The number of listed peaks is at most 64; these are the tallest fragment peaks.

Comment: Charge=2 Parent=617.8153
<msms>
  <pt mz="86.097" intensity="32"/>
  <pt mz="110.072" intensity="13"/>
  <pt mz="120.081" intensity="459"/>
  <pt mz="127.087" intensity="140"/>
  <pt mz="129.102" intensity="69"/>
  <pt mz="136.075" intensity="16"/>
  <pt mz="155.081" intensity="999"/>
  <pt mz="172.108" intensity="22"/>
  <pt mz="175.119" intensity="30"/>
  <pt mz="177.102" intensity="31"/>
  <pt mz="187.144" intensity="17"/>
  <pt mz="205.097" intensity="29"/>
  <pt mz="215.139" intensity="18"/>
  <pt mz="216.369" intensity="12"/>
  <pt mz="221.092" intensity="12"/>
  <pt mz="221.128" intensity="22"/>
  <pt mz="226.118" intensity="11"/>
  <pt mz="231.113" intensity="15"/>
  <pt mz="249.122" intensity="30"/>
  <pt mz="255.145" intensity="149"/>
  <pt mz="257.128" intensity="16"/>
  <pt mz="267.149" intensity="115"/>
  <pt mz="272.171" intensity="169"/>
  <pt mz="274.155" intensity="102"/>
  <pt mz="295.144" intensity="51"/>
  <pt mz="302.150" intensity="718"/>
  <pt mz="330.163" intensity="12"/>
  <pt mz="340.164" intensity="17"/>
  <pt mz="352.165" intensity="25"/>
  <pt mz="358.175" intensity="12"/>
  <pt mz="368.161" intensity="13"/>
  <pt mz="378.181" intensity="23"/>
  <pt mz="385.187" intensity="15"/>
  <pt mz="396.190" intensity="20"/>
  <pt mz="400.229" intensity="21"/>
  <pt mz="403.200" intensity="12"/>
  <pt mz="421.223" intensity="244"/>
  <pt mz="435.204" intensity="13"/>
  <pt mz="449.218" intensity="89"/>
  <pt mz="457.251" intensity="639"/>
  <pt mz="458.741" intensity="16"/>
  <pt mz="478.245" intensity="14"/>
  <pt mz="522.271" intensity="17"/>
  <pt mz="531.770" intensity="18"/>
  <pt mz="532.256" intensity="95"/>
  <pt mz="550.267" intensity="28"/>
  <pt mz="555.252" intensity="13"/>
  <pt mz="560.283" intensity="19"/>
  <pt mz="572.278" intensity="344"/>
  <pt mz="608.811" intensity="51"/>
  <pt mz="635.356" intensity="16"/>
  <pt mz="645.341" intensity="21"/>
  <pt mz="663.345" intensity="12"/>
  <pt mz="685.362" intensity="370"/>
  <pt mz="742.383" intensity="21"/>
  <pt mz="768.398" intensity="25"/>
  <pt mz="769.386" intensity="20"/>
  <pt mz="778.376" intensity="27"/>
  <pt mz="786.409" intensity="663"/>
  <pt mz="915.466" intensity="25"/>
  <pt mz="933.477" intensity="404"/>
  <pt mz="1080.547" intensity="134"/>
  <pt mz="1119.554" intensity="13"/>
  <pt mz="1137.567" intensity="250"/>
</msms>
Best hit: PGFFTLDGQPR
Confidence: 0.99
Modifications: none; Mass error: +1.5 ppm; Share of listed intensity explained: 96%; Bond coverage: 10 of 10; From protein: 2-oxoglutarate dehydrogenase complex component E1 (Ogdh, Q60597); Species: Mus musculus; Termini: one end was not made by the enzyme; Residues the ladder does not order: none
Ion assignments: y1 +R at 175.119, y2 +P at 272.171, y3 +Q at 400.229, y4 +G at 457.251, y5 +D at 572.278, y6 +L at 685.362, y7 +T at 786.409, y8 +F at 933.477, y9 +F at 1080.547, y10 +G at 1137.567, b2 +PG at 155.081, b3 +F at 302.150, b4 +F at 449.218, b5 +T at 550.267, b6 +L at 663.345, b7 +D at 778.376, y2-NH3 at 255.145, y5-NH3 at 555.252, y7-H2O at 768.398, y7-NH3 at 769.386, y8-H2O at 915.466, y9-H2O(2+) at 531.770, y10-H2O at 1119.554, y10-H2O(2+) at 560.283, b5-H2O at 532.256, b6-H2O at 645.341, a2 at 127.087, a3 at 274.155, a4 at 421.223, a5 at 522.271, a6 at 635.356, p-H2O(2+) at 608.811, GF-CO internal at 177.102, TL-CO internal at 187.144, GF internal at 205.097, TL internal at 215.139, FT-CO internal at 221.128, QP internal at 226.118, FT-H2O internal at 231.113, FT internal at 249.122, FF-CO internal at 267.149, FF internal at 295.144, TLD internal at 330.163, GFF internal at 352.165, FFT-H2O internal at 378.181, FFT internal at 396.190, L/I immonium at 86.097, F immonium at 120.081

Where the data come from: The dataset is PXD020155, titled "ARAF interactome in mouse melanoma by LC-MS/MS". The biological material was derived from Mus musculus. Sample conditions: strain: NRAS-mutated mouse melanoma cells; material: cultured melanoma cells; medium: HAM F-12 with 10% fetal bovine serum; extract: anti-ARAF immunoprecipitation, on-bead tryptic digest. Digest: trypsin. Instrument = Q Exactive HF-X; fragmentation = HCD.